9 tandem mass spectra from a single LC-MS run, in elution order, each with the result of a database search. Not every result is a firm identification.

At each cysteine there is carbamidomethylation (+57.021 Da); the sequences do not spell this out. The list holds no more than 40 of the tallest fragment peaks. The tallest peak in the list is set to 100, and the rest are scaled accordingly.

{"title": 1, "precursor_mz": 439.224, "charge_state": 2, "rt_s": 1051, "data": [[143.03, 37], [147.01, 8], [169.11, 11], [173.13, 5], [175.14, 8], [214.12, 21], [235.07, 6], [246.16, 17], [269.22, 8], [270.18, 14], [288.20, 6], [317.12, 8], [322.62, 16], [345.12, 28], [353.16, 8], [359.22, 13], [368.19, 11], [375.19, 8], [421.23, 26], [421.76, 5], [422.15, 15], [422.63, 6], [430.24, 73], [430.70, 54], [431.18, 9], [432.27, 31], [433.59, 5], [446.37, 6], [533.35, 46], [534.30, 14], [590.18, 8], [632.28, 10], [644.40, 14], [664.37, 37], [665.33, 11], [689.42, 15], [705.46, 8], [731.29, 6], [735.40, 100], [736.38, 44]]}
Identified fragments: b2 (143.03), y1 (147.01), b3 (214.12), y2 (246.16), a4 (317.12), b4 (345.12), y7-H2O++ (359.22), y7++ (368.19), y3 (375.19), prec-H2O++ (430.24), y4 (432.27), b5 (446.37), y5 (533.35), y5 isotope (534.30), b7 (632.28), y6 (664.37), y6 isotope (665.33), b8 (731.29), y7 (735.40), y7 isotope (736.38)
Sequence: AAAMTGEVK
Probability: 0.99
Mods: none
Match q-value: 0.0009
Species: Prymnesium parvum

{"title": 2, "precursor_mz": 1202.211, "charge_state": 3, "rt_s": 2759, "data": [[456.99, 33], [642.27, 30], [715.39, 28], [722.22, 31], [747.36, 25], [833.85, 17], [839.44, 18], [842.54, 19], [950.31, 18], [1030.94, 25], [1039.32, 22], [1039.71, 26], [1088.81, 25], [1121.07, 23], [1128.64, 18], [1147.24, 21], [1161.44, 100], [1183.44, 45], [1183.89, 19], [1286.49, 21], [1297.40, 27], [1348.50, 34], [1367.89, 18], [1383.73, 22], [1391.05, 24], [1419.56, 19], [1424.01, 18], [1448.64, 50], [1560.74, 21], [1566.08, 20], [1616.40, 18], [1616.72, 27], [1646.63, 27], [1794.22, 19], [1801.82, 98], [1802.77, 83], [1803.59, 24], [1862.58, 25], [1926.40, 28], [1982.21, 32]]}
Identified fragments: y9 (747.36), b19++ (950.31), y32+++ (1039.71), y34+++ (1121.07), y24++ (1128.64), y13 (1161.44), b13 (1348.50), y16 (1448.64), b15 (1560.74), y33++ (1616.72), b18 (1801.82)
Sequence: GSVEDSASTEKEQPDAAVPEKSEAPTESAAGGASGEK as its M+1 isotope
Probability: 0.90
Mods: none
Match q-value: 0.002
Species: Prymnesium parvum

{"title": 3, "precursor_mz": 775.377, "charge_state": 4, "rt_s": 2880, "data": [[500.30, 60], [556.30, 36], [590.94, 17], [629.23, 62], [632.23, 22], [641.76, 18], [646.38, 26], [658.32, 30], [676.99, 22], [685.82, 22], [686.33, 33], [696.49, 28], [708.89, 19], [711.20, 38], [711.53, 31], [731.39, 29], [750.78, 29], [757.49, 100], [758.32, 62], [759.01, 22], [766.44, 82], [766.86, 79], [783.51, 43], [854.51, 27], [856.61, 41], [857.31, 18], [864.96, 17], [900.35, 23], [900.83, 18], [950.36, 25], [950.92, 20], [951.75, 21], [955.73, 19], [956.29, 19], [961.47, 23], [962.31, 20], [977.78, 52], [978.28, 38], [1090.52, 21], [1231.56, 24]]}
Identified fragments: b11++ (556.30), b14++ (686.33), y6 (696.49), y7 (783.51), y8 (854.51), y17++ (864.96), y18++ (900.35), y19++ (950.92), y9 (955.73), y29+++ (977.78)
Sequence: PASSSNRPSNISTATSPNVSSTTASPHLDSK
Probability: 0.90
Mods: none
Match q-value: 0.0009
Species: Prymnesium parvum

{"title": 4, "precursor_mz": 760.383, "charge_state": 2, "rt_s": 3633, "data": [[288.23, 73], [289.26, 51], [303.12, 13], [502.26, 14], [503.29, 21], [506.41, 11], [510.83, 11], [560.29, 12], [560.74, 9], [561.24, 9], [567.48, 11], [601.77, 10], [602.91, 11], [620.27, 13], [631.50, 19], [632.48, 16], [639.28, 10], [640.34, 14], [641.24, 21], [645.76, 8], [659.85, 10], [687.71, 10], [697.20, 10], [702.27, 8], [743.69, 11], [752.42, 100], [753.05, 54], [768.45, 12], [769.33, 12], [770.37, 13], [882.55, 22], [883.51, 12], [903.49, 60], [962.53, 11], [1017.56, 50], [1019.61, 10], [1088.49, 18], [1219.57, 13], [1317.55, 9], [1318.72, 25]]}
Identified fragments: b3 (288.23), y3 (303.12), b5 (502.26), y5 (503.29), y6 (560.29), y11++ (567.48), y7 (631.50), b6 (639.28), b7 (752.42), y8 (768.45), b10 (1017.56)
Sequence: (fo)-MAGVDHIHAGTVVGK
Probability: 0.80
Other possibilities: anything else (prob. 0.20)

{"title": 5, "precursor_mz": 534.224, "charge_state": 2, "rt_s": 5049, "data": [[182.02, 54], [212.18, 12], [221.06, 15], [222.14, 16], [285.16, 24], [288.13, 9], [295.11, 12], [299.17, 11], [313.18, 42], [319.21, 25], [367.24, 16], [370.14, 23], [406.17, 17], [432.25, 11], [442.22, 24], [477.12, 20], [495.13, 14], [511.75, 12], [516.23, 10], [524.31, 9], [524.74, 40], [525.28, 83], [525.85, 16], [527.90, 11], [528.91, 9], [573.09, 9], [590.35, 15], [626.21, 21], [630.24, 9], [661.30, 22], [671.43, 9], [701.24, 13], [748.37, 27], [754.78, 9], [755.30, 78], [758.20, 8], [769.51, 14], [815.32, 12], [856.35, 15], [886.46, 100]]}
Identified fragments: y1 (182.02), a3 (285.16), b3-H2O (295.11), b3 (313.18), y4 (367.24), b4 (442.22), y5 (495.13), prec-H2O++ (525.28), b5 (573.09), y6 (626.21), b6 (701.24), y7 (755.30), b7 (758.20), b8 (815.32), b9 (886.46)
Sequence: (fo)-GNIEMQGGAY
Probability: 0.85
Other possibilities: anything else (prob. 0.15)
Mods: formylation on the N-terminus
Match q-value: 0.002
Species: Prymnesium parvum

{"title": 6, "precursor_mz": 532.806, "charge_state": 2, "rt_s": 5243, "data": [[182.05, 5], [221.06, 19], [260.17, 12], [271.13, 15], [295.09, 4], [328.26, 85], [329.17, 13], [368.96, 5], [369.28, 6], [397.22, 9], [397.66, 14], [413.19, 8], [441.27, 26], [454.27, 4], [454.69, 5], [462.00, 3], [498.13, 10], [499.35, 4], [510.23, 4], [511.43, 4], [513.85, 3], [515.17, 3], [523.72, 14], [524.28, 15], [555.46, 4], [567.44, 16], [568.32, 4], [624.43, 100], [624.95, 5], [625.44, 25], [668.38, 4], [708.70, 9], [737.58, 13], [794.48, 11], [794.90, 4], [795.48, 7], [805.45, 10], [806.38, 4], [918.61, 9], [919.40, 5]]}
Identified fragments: y2 (260.17), b2 (271.13), b3 (328.26), y7++ (369.28), y3 (397.22), a4 (413.19), b4 (441.27), y9++ (454.27), b5 (498.13), y4 (510.23), prec-H2O++ (523.72), b6 (555.46), y5 (567.44), y5 isotope (568.32), y6 (624.43), b7 (668.38), y7 (737.58), y8 (794.48), b8 (805.45), b8 isotope (806.38), b9 (918.61)
Sequence: (fo)-ELGIGGLHIK
Probability: 0.90
Mods: formylation on the N-terminus
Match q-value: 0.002
Species: Prymnesium parvum

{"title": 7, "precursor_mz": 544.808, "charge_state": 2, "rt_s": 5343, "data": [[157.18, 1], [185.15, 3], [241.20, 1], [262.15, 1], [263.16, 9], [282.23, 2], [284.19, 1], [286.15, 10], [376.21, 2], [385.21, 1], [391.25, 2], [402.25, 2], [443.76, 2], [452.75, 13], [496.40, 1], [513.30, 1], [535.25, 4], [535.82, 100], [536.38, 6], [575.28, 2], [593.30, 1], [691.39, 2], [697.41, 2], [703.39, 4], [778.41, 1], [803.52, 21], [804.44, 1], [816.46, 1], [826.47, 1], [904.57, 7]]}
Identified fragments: y2 (262.15), b4 (385.21), y3 (391.25), b5 (513.30), prec-H2O++ (535.25), y5 (575.28), b7 (697.41), y6 (703.39), b8 (826.47)
Sequence: GTILQALESR as its M+1 isotope
Probability: 0.85
Other possibilities: ALTPLPYWK (prob. 0.05)
Mods: none
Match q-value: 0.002
Species: Prymnesium parvum

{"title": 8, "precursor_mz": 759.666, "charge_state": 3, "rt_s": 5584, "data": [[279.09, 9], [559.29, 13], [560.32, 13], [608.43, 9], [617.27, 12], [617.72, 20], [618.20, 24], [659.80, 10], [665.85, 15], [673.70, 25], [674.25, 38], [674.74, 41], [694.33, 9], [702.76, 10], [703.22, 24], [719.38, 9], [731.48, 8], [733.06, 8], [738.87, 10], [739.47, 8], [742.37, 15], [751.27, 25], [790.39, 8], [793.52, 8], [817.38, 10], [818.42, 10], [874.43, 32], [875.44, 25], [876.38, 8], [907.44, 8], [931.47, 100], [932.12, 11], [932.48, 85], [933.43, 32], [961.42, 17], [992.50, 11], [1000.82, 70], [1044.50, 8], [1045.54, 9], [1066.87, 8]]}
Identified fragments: b2 (279.09), b10++ (560.32), b11-H2O++ (608.43), b11++ (617.72), b12++ (674.25), b13++ (702.76), y7 (817.38), y8 (874.43), y9 (931.47), b8 (961.42), b19++ (992.50), y10 (1044.50)
Sequence: M(ox)MPDYHGLSANIGGSSSDFFK
Probability: 0.50
Other possibilities: MM(ox)PDYHGLSANIGGSSSDFFK (prob. 0.40)
Species: Prymnesium parvum

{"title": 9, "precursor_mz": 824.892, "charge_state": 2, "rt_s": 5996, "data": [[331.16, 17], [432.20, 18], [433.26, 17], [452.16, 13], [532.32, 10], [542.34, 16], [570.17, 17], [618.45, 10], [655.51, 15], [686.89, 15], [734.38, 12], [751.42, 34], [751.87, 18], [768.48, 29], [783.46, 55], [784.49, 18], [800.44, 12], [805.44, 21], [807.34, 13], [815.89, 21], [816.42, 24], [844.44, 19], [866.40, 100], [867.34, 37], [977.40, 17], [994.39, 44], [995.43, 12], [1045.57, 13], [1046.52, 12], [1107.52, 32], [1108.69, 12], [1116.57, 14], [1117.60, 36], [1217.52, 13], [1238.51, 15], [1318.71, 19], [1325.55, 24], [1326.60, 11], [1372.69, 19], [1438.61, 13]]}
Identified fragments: b5 (542.34), y5 (570.17), b6 (655.51), b7 (783.46), b7 isotope (784.49), prec-H2O++ (815.89), y8 (866.40), y8 isotope (867.34), y9-NH3 (977.40), y9 (994.39), y9 isotope (995.43), y10 (1107.52), y10 isotope (1108.69), y11 (1238.51), y12 (1325.55), y12 isotope (1326.60), b13 (1372.69), y13 (1438.61)
Sequence: LPLSMLQPAQAAEEE, carrying a sodium ion in place of a proton (+21.982 Da) at an undetermined site
Probability: 0.90
Species: Prymnesium parvum

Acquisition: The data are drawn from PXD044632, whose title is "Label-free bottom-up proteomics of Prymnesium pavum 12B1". The sample comes from Prymnesium parvum. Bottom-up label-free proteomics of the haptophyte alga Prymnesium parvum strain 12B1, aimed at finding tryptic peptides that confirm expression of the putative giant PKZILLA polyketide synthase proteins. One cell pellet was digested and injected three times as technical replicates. Sample conditions: strain: 12B1; material: lyophilized cell pellet; extract: tryptic peptides (urea/SDS lysate). The protease here was trypsin. MS instrument: Orbitrap Fusion | fragmentation: CID. Fragment m/z values are accurate only to about 0.5.